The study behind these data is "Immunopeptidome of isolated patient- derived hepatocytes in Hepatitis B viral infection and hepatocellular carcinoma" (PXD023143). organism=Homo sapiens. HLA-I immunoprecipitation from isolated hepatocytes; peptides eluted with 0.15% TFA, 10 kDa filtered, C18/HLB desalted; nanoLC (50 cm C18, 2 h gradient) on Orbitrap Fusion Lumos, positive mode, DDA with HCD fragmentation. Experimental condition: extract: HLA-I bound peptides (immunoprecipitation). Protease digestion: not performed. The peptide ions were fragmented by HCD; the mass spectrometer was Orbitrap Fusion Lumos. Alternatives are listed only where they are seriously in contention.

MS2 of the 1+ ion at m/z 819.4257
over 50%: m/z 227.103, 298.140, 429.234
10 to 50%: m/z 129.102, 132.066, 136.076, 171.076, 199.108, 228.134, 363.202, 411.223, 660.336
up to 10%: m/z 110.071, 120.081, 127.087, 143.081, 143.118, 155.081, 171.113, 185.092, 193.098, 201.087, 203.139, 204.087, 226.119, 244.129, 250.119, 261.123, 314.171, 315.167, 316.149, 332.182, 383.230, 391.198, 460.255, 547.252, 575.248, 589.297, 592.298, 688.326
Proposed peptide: LGGYPEAI - firm
Monoisotopic mass: 818.4174 Da
Mass error: +1.2 ppm
Explained intensity: 50%
Bonds covered: 6 of 7
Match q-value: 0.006
Source protein: Carbamoyl-phosphate synthase [ammonia], mitochondrial (CPS1, P31327)
Protein positions: 77-84
Precursor neutral mass: 818.418 Da
Residues the ladder does not order: L1-G2
Peak identities: 203.139 is y2; 332.182 is y3; 429.234 is y4; 592.298 is y5; 171.113 is b2; 228.134 is b3; 391.198 is b4; 688.326 is b7; 314.171 is y3-H2O; 411.223 is y4-H2O; 143.118 is a2; 363.202 is a4; 660.336 is a7; 298.140 is int(PEA); 136.076 is immonium Y